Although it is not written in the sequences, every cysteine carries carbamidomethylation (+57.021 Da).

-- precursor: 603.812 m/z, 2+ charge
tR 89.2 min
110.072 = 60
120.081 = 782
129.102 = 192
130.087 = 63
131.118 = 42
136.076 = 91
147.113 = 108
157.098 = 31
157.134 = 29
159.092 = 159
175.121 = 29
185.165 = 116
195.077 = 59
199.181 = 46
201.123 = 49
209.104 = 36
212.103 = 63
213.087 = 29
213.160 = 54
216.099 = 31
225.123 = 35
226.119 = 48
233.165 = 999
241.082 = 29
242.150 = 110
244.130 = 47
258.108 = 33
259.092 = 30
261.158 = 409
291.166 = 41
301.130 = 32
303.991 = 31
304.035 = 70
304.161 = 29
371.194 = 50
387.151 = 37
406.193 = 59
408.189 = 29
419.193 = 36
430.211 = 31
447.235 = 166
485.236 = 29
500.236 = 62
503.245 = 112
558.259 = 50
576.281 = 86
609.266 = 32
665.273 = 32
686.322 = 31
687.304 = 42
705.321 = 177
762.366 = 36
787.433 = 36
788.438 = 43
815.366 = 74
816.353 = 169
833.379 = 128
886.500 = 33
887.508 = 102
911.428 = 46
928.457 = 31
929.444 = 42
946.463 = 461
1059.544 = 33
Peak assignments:
120.081 → F immonium
129.102 → y1-H2O
130.087 → y1-NH3
147.113 → y1
159.092 → W immonium
233.165 → a2
241.082 → int. EE-H2O
242.150 → int. LQ
244.130 → y2-NH3
258.108 → int. QE
259.092 → int. EE
261.158 → b2
301.130 → int. WN
371.194 → int. LQE
387.151 → int. QEE
408.189 → y6-H2O^2+
430.211 → y3-NH3
447.235 → y3
500.236 → int. LQEE
558.259 → y4-H2O
576.281 → y4
687.304 → y5-H2O
705.321 → y5
815.366 → y6-H2O
816.353 → y6-NH3
833.379 → y6
928.457 → b7-H2O
929.444 → b7-NH3
946.463 → b7
1059.544 → y8
Peptide matches:
1) FILQEEWNK 99%
Modifications: none | Formula: C57H83N13O16 | Bond coverage: 8 of 8 | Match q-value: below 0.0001 | Source protein: Uncharacterized protein (HCBAA847_1833, A0AAI8MNV2) | Location: 193-201 | Measured neutral mass: 1205.609 Da | Stretches of unproven order: none

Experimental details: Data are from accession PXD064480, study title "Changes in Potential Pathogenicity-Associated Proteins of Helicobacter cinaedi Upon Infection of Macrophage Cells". Sample: Helicobacter cinaedi CCUG 18818 = ATCC BAA-847. Sample conditions: strain: ATCC BAA-847. Digestion protease: trypsin. Note that the instrument was Q Exactive HF.